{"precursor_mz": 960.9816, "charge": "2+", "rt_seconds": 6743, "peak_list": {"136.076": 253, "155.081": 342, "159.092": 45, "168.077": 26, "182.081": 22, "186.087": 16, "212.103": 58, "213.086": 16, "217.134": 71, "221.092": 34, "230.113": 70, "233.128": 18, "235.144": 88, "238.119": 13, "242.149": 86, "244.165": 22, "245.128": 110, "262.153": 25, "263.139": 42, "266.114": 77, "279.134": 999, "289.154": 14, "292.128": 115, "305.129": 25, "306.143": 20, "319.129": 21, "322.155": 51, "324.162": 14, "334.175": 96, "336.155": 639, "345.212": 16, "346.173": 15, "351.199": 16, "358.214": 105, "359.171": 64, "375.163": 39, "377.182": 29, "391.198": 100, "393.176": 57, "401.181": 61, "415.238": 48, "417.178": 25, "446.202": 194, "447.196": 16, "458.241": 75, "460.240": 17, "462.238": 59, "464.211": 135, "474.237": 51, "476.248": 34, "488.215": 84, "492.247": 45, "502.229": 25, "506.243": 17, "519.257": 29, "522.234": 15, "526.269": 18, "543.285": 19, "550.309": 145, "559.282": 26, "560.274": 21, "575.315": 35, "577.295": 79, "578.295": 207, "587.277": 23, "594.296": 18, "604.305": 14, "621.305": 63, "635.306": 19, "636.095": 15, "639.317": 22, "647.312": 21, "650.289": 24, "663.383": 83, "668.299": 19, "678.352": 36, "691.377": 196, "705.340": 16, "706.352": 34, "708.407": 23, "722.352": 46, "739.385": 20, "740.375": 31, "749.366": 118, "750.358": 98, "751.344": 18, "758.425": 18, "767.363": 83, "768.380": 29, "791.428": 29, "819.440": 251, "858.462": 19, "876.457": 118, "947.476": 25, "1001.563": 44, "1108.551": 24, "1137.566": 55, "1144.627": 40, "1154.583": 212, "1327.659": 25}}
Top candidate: VYQTFGAPFLGYLQGPY (almost certain)
Modifications: none; Molecular formula: C95H129N19O24; Theoretical neutral mass: 1919.9458 Da; Precursor error: +1.5 ppm; Bond coverage: 11 of 16; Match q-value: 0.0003; Protein match: CAP20 protein (SMACR_08248, A0A8S8ZSI2); Location: 59-75; Observed mass: 1919.949 Da; Peptide ends: one end was not made by the enzyme
Peaks accounted for:
mz,ion
136.076,imm Y
155.081,int. GP
182.081,y1
186.087,int. QG
212.103,int. QT-H2O
221.092,int. GY
230.113,int. QT
235.144,a2
242.149,int. LQ
245.128,b2-H2O
263.139,b2
279.134,y2
292.128,int. YQ
306.143,int. TFG
334.175,int. LGY
336.155,y3
358.214,int. PFL
359.171,int. QTF-H2O
375.163,int. YQT-H2O
377.182,int. QTF
391.198,b3
393.176,int. YQT
446.202,y4-H2O
447.196,y4-NH3
462.238,int. GYLQ
464.211,y4
474.237,b4-H2O
492.247,b4
560.274,y5-NH3
577.295,y5
578.295,int. PFLGY
621.305,b5-H2O
639.317,b5
691.377,int. PFLGYL
740.375,y6
749.366,b7-H2O
750.358,b7-NH3
767.363,b7
1137.566,y10-NH3
1154.583,y10
1327.659,b12-NH3

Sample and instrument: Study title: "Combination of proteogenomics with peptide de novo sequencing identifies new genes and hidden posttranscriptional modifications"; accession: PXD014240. Taxonomy: Sordaria macrospora. The sample: strain: R19027 (wild type); genotype: wild type; genome: PRJNA391581; material: mycelium; time: 7 days; medium: BMM liquid medium; method: trypsin digestion, pH 8. The proteins had been digested by trypsin.